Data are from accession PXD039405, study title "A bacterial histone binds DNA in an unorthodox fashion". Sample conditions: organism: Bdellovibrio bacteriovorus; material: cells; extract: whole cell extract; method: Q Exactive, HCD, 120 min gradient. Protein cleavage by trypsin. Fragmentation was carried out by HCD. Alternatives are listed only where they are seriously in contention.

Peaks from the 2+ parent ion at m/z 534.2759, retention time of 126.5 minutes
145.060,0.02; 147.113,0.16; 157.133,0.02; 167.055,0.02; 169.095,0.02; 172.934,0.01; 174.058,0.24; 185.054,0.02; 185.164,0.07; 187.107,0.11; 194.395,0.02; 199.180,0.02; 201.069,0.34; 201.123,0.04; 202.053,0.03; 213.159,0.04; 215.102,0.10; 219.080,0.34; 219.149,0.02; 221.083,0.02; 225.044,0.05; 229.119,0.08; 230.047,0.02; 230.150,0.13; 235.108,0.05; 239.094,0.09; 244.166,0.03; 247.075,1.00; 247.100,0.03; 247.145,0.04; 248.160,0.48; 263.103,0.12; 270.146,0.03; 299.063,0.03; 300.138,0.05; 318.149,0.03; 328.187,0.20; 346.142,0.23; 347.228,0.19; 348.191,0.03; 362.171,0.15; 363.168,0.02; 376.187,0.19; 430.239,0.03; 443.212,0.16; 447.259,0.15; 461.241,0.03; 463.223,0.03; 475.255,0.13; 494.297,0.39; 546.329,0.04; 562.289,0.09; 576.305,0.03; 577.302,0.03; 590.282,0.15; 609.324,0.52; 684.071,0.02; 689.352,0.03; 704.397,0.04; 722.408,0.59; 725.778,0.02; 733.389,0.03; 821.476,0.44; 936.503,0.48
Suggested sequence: MDVLDFVTK, 99%
Modified residues: none; Formula: C48H78N10O15S; Monoisotopic mass: 1066.5369 Da; Precursor mass error: +0.3 ppm; Cleavages seen: 8 of 8; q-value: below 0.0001; Neutral mass: 1066.537 Da
Assignments: y1 (147.113) | y2 (248.160) | y3 (347.228) | y4 (494.297) | y5 (609.324) | y6 (722.408) | y7 (821.476) | y8 (936.503) | b2 (247.075) | b3 (346.142) | y2-H2O (230.150) | y6-H2O (704.397) | a2 (219.080) | a3 (318.149) | internal VL-CO (185.164) | internal DV-CO (187.107) | internal VT (201.123) | internal VL (213.159) | internal DV (215.102) | internal FV-CO (219.149) | internal LD (229.119) | internal DF-CO (235.108) | internal FV (247.145) | internal DF (263.103) | internal DVL (328.187) | internal FVT (348.191) | internal DFV (362.171) | internal LDF (376.187) | internal DVLD (443.212) | internal VLDF (475.255)